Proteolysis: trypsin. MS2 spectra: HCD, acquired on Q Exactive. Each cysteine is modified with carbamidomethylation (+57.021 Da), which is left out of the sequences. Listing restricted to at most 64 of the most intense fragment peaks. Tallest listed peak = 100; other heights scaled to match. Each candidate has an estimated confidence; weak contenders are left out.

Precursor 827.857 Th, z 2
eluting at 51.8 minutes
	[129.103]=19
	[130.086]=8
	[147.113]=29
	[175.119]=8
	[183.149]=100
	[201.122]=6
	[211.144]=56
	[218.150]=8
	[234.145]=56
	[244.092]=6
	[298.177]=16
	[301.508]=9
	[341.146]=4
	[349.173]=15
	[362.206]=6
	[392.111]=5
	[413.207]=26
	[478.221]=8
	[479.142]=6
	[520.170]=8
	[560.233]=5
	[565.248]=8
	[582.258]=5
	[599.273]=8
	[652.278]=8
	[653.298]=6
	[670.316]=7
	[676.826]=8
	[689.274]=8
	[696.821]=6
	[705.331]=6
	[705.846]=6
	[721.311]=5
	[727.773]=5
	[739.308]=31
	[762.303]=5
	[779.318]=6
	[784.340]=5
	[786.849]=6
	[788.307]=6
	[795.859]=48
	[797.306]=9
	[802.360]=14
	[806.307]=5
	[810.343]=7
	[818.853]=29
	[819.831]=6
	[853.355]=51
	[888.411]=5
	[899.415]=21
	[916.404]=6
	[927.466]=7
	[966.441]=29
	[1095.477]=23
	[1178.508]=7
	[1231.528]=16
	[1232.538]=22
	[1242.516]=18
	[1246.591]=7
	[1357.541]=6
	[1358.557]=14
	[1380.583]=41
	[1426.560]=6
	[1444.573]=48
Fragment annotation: 147.113 (y(1)); 234.145 (y(2)); 349.173 (y(3)); 478.221 (y(4)); 565.248 (y(5)); 652.278 (y(6)); 739.308 (y(7)); 853.355 (y(8)); 966.441 (y(9)); 1095.477 (y(10)); 1242.516 (y(11)); 1357.541 (y(12)); 1444.573 (y(13)); 779.318 (y(14)²⁺); 211.144 (b(2)); 298.177 (b(3)); 413.207 (b(4)); 560.233 (b(5)); 689.274 (b(6)); 802.360 (b(7)); 916.404 (b(8)); 129.103 (y(1)-H2O); 130.086 (y(1)-NH3); 721.311 (y(7)-H2O); 1380.583 (y(13)-CH4SO); 1426.560 (y(13)-H2O); 784.340 (b(7)-H2O); 183.149 (a(2)); 888.411 (a(8)); 795.859 (parent-CH4SO²⁺); 818.853 (parent-H2O²⁺); 201.122 (internal LS); 392.111 (internal DM[Oxidation]E); 479.142 (internal SDM[Oxidation]E)
Candidate: PLSDM[Oxidation]ELNSSSEDSK
Probability correct: 99%
Mods: oxidation on M5 | Calculated monoisotopic mass: 1653.7040 Da | Explained intensity: 75% | Measured neutral mass: 1653.699 Da | Stretches of unproven order: none